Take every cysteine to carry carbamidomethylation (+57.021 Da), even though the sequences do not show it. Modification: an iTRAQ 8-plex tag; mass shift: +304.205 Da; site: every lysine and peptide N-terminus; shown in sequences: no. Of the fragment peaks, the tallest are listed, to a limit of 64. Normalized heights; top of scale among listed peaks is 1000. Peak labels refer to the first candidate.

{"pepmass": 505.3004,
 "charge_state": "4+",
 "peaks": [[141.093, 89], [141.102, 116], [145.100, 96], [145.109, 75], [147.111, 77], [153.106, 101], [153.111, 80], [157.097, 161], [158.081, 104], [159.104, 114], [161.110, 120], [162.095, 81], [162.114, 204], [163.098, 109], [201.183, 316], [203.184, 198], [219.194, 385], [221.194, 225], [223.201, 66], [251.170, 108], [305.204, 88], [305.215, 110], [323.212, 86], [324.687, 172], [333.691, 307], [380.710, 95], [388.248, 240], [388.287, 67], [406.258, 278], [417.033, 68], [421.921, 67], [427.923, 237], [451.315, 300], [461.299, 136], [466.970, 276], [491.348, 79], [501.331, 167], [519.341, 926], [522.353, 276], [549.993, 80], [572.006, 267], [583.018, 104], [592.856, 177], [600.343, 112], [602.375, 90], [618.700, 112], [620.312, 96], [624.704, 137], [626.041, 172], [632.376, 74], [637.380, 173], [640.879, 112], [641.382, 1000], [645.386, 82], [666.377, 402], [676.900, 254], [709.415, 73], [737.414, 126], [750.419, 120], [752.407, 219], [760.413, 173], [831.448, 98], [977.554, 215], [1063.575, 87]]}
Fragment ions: y1 +K (451.315); y2 +A (522.353); y3 +D (637.380); y4 +D (752.407); y5(2+) +K (592.856); y6(2+) +P (641.382); y6(3+) (427.923); y7(2+) +A (676.900); y8(2+) +M(ox) (750.419); b1 +T (406.258); b2 +L (519.341); b3 +M(ox) (666.377); b4 +A (737.414); y6-18(2+) (632.376); b2-18 (501.331); b3-64 (602.375); a2 (491.348); a4 (709.415); internal PKD (645.386); internal PKDD (760.413); internal PKDDA (831.448); intact tag (305.215)
Interpretation: TLM(ox)APKDDAK
Estimated confidence: 0.99
Alternative assignments: -
Share of listed intensity explained: 48%; Bond coverage: 9 of 9; Precursor neutral mass: 2017.172 Da

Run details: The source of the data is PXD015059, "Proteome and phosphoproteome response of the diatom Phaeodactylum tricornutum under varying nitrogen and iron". The analysed material came from Phaeodactylum tricornutum. Conditions of this sample: material: cells; fraction: fraction 2. The data come from LTQ Orbitrap Velos.